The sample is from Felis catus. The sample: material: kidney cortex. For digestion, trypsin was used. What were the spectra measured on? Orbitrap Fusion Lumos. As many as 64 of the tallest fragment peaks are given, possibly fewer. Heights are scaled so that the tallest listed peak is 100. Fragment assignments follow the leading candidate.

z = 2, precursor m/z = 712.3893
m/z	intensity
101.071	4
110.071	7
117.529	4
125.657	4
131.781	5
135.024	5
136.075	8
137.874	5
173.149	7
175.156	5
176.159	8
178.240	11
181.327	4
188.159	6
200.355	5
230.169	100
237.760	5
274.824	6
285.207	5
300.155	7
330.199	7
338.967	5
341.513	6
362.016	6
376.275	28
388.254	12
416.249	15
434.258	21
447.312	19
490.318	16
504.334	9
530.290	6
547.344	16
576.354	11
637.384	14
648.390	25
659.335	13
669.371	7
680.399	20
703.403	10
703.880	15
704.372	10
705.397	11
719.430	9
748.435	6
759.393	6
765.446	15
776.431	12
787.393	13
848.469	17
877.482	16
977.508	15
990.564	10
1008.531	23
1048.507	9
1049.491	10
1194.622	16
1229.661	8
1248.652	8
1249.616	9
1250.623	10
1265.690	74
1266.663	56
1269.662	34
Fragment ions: 376.275 -> y1, 490.318 -> y2, 637.384 -> y3, 765.446 -> y4, 1008.531 -> y6, 416.249 -> b1, 530.290 -> b2, 659.335 -> b3, 787.393 -> b4, 1048.507 -> b6, 388.254 -> a1, 759.393 -> a4, 703.880 -> precursor-NH3++, 101.071 -> imm. Q, 230.169 -> tag ion
Best candidate: (tmt)-WNEQFNK(tmt) - very high
Modifications: a TMT 6/10/11-plex tag on the N-terminus and a TMT 6/10/11-plex tag on K7; Calculated monoisotopic mass: 1422.7661 Da; Mass error: -1.5 ppm; Bond coverage: 6 of 6; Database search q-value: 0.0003; Protein: Serpin domain-containing protein (SERPINB9, A0ABI7XTT4); Protein's organism: Felis catus; Order taken from the database: none